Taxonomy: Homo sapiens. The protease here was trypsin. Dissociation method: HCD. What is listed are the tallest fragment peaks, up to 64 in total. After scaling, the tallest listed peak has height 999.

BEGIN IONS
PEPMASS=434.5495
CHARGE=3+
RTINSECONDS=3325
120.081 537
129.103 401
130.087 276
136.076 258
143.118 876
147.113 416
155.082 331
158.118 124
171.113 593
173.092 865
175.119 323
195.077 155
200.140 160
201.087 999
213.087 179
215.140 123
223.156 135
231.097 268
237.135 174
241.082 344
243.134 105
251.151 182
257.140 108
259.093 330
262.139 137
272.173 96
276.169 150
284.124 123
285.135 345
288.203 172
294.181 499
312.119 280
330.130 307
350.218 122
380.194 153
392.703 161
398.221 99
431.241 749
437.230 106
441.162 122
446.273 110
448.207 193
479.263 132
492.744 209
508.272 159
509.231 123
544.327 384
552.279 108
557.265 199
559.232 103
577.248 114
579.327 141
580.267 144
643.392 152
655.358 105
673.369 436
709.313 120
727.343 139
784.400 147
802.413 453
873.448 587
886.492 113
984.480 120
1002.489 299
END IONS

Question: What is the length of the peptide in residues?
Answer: A total of 11 residues.

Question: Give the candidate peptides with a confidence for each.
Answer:
- VAEEAEEIHFK - 0.99

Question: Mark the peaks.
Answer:
imm(F)	120.08
y1-H2O	129.10
y1-NH3	130.09
a2	143.12
y1	147.11
b2	171.11
int AE-CO	173.09
int AE	201.09
int EI-CO	215.14
int IH-CO	223.16
int EE-CO	231.10
int EE-H2O	241.08
int EI	243.13
int IH	251.15
int HF-CO	257.14
int EE	259.09
y2-H2O	276.17
int HF	285.14
y2	294.18
int AEE-H2O	312.12
int AEE	330.13
int EIH	380.19
y6-H2O(2+)	392.70
int IHF	398.22
y3	431.24
y7(2+)	437.23
y8-H2O(2+)	492.74
y4	544.33
y9-H2O(2+)	557.27
y5-H2O	655.36
y5	673.37
y6-H2O	784.40
y6	802.41
y7	873.45
y8-H2O	984.48
y8	1002.49